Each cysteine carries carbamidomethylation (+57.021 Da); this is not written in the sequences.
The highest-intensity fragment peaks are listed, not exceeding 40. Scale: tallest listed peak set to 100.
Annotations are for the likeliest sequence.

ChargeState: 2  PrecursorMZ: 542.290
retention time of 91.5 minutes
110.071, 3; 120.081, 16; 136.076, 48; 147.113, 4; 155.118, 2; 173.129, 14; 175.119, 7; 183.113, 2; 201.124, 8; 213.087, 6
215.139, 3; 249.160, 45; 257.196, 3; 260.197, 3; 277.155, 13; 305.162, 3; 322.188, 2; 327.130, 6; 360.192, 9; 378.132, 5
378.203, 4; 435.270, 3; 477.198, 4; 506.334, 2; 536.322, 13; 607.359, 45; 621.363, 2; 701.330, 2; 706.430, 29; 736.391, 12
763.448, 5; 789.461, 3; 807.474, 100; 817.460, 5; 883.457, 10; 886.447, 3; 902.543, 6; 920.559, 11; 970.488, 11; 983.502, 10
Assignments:
  120.081 imm(F)
  136.076 imm(Y)
  147.113 y1
  249.160 a2
  260.197 y2
  277.155 b2
  506.334 y4
  621.363 y5
  970.488 y8
Top candidate: IYGEDFVIK
P(correct): 0.99
Modified residues: none; Theoretical neutral mass: 1082.5648 Da; Bonds covered: 6 of 8; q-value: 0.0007
Probable co-eluting peptide: YLTVATIFR (2+), giving y1 175.119, y2 322.188, b3 378.203, y3 435.270, y4 536.322, y5 607.359, y7 807.474, y8 920.559

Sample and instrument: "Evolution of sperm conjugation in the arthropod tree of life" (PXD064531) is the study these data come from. Recorded for this sample: organism: Cuerna striata; material: spermatostyles (pooled from several males); extract: SDS-PAGE gel slice, in-gel tryptic digest; fraction: gel slice 3. Protein digestion was performed with trypsin. Acquired on Orbitrap Fusion Lumos.